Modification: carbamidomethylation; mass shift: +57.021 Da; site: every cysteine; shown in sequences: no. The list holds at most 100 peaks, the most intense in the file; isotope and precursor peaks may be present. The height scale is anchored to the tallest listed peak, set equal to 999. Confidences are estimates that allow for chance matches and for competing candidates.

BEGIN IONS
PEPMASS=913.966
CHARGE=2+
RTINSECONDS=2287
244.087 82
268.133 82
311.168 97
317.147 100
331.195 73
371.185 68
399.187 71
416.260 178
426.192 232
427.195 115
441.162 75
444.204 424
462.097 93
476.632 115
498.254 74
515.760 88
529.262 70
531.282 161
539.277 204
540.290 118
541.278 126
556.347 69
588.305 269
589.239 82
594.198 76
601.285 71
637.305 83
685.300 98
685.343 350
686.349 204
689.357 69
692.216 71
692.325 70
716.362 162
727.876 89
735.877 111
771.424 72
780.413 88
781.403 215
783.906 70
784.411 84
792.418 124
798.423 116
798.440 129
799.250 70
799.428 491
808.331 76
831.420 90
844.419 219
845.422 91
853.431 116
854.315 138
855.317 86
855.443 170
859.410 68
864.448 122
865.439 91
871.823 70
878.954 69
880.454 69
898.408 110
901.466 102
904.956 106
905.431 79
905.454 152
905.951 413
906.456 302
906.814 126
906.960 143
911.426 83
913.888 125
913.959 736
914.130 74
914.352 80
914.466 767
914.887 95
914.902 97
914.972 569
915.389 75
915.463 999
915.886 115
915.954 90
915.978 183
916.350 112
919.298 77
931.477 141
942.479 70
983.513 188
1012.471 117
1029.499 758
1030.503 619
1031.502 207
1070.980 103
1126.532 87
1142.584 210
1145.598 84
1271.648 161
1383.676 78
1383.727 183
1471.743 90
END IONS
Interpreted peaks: 416.260 -> y3+ | 531.282 -> y4+ | 588.305 -> y5+ | 716.362 -> y6+ | 844.419 -> y7+ | 1029.499 -> y9+ | 1142.584 -> y10+ | 1383.727 -> y12+ | 735.877 -> y13++ | 792.418 -> y14++ | 244.087 -> b2+ | 444.204 -> b4+ | 685.343 -> b6+ | 798.440 -> b7+ | 855.443 -> b8+ | 983.513 -> b9+ | 1012.471 -> y9-NH3+ | 783.906 -> y14-NH3++ | 426.192 -> b4-H2O+ | 539.277 -> b5-H2O+ | 780.413 -> b7-H2O+ | 781.403 -> b7-NH3+ | 904.956 -> precursor-H2O++ | 905.454 -> precursor-NH3++ | 913.959 -> precursor++ | 427.195 -> b4-H2O+ iso1 | 686.349 -> b6+ iso1 | 784.411 -> y14-NH3++ iso1 | 845.422 -> y7+ iso1 | 914.466 -> precursor++ iso1 | 914.972 -> precursor++ iso2 | 1030.503 -> y9+ iso1 | 1031.502 -> y9+ iso2
Proposed sequence: DQLSLQLGQQQGDLQR
Estimated confidence: near certain, 99%
Calculated mass: 1825.9282 Da
Bonds covered: 11 of 15
Observed mass: 1825.917 Da
Order taken from the database: D1-Q2, L5-Q6, L14-R16

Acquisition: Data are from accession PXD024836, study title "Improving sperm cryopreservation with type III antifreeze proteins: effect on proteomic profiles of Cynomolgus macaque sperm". The protease here was trypsin. Instrument | timsTOF Pro.